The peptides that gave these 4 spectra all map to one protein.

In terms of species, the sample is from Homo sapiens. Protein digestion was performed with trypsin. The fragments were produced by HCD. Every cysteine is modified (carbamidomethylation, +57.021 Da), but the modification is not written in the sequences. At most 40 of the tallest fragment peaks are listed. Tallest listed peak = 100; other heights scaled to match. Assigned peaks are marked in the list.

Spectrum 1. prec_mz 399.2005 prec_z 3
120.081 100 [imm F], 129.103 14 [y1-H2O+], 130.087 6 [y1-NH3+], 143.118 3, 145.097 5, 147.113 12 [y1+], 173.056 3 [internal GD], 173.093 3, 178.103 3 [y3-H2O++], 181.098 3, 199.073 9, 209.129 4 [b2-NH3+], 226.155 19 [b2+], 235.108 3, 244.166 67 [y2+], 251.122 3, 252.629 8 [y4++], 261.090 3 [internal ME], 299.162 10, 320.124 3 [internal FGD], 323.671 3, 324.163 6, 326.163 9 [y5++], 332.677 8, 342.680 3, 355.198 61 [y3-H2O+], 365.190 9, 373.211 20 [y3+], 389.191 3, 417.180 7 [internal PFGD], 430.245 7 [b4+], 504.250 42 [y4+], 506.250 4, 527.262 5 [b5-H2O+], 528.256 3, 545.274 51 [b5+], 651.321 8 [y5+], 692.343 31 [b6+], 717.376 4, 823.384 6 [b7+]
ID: KPFGDFMEPK
Assignment confidence: 99%

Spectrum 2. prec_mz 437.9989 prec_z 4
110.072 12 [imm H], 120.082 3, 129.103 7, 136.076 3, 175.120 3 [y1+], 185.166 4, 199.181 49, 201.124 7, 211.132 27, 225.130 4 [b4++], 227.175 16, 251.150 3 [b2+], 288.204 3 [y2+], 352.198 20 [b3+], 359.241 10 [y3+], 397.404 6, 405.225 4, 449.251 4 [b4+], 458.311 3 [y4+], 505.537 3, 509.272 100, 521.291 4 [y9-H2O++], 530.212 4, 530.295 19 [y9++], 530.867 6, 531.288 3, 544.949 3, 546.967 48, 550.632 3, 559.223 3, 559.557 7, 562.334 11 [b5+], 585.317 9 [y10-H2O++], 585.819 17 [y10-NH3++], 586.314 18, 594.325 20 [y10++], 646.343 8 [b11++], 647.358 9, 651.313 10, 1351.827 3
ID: HITPLQEQSKEVAIR
Assignment confidence: 99%

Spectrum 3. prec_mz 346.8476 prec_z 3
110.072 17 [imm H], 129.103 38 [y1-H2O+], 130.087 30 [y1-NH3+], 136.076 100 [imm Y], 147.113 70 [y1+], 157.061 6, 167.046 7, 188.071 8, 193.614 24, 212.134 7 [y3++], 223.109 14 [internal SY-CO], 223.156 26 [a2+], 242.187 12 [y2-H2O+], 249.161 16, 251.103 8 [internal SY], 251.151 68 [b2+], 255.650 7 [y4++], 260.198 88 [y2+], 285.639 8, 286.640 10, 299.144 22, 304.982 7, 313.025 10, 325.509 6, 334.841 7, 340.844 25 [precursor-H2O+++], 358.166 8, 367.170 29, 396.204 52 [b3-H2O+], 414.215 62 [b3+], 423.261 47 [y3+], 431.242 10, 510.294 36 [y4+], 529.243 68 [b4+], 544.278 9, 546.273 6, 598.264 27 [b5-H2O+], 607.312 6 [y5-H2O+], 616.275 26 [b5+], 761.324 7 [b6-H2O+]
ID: HLYDSYIK
Assignment confidence: 99%

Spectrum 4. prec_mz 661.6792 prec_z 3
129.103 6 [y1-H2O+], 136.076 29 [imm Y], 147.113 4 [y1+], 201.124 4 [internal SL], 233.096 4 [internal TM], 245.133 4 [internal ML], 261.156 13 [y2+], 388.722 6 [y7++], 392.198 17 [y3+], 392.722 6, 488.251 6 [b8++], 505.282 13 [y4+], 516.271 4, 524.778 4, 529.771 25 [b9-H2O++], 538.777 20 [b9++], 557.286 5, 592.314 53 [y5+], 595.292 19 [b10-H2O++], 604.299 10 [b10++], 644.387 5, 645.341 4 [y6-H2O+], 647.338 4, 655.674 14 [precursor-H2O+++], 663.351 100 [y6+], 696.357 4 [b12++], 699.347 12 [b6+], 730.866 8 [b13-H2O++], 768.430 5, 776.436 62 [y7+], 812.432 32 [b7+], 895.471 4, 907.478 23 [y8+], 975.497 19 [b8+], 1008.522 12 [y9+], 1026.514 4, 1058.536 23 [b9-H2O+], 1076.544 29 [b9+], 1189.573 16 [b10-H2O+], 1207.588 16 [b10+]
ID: YGVHEIIYTMLASLMNK
Assignment confidence: 99%

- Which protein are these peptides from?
  Peroxisome proliferator-activated receptor gamma (PPARG, P37231).

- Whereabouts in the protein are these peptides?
  HLYDSYIK (245-252), HITPLQEQSKEVAIR (294-308), YGVHEIIYTMLASLMNK (348-364), KPFGDFMEPK (386-395).

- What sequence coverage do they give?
  covered=50; length=505 residues; coverage=10%